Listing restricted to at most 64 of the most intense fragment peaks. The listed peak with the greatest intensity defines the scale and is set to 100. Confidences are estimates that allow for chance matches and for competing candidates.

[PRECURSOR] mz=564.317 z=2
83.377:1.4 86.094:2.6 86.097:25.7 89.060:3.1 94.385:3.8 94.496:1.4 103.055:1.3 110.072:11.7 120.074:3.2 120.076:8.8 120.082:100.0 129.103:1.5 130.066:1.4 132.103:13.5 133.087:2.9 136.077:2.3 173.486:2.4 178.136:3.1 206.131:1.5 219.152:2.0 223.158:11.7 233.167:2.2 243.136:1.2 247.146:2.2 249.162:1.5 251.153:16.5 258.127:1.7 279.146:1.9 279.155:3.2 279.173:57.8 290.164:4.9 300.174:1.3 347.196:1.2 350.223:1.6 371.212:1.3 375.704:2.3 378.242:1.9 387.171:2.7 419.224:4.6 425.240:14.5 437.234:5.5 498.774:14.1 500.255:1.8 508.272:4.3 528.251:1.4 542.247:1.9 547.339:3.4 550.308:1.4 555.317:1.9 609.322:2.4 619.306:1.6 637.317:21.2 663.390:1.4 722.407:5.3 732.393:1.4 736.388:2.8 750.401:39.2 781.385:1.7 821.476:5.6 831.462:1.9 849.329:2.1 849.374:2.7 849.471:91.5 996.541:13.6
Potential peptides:
- HLWAELVFL: firm, 99%
Elemental formula: C57H82N12O12
Monoisotopic mass: 1126.6175 Da
Matched intensity: 86%
Cleavages seen: 7 of 8
Observed mass: 1126.619 Da
Fragment annotation: imm(F) (120.08) | b7 (849.47) | y2 (279.17) | b6 (750.40) | imm(L/I) (86.10) | b5 (637.32) | b2 (251.15) | b7²⁺ (425.24) | b8²⁺ (498.77) | b8 (996.54) | y1 (132.10) | imm(H) (110.07) | a2 (223.16) | a7 (821.48) | b3 (437.23) | a6 (722.41) | b3-H2O (419.22) | b4 (508.27) | internal WAE (387.17) | a5 (609.32) | b6²⁺ (375.70) | internal VF (247.15) | internal VF-CO (219.15) | y3 (378.24) | prec-H2O²⁺ (555.32) | b7-H2O (831.46) | internal LWAE (500.26) | internal WA (258.13) | b5-H2O (619.31) | b6-H2O (732.39) | internal LWA (371.21) | internal LW (300.17) | internal EL (243.14)

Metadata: The sample was prepared from Homo sapiens. The sample: run type: fraction series; strain: SK-N-MC expressing HLA-A*02:01; material: cells; health: Ewing sarcoma; treatment: interferon gamma; dose: 100 IU/mL; time: 24 h; extract: HLA class I peptides (bb7.2 immunoprecipitation); fraction: 3. Note that the peptides were measured with no protease digestion. The fragmentation method was HCD, and the measurements were made on Orbitrap Fusion.